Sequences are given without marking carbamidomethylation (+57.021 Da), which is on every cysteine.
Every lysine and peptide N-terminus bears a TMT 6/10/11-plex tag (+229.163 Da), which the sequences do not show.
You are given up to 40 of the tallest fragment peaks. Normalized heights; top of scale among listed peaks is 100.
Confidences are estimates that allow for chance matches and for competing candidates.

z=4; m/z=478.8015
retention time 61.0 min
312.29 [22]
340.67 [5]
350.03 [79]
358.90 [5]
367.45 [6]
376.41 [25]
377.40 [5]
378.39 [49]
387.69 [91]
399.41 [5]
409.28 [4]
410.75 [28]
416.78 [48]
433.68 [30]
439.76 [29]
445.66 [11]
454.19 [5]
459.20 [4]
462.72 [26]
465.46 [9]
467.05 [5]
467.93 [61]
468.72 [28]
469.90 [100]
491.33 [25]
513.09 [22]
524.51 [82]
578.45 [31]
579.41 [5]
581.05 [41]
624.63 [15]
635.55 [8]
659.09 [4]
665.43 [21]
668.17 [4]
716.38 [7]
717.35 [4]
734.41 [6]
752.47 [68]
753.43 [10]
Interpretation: KPLHLISSSDK
Posterior probability: 99%
Modified residues: only the fixed ones
Calculated mass: 1911.1762 Da
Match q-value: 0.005
Species: Homo sapiens
Residues the ladder does not order: K1-L3
Peak annotations: 376.41 y1 | 491.33 y2 | 578.45 y3 | 665.43 y4 | 752.47 y5 | 433.68 y6++ | 399.41 b3++ | 467.93 b4++ | 524.51 b5++ | 350.03 b5+++ | 581.05 b6++ | 387.69 b6+++ | 624.63 b7++ | 416.78 b7+++ | 668.17 b8++ | 445.66 b8+++ | 513.09 b10+++ | 734.41 y5-H2O | 659.09 b8-H2O++ | 377.40 y1 13C | 579.41 y3 13C | 753.43 y5 13C

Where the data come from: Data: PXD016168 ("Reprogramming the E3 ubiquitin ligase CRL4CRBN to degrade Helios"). Biological source: Homo sapiens. The sample: run type: fraction series; strain: Jurkat; material: cells; health: T-cell acute lymphoblastic leukemia cell line; time: 4 hours; tmt channels: vehicle (DMSO) x3, ALV1 1 µM, ALV2 1 µM; fraction: 21. Enzyme: trypsin. How were the spectra acquired? On Orbitrap Fusion Lumos, using CID. Fragments were measured at unit resolution, so match them within 0.5 m/z.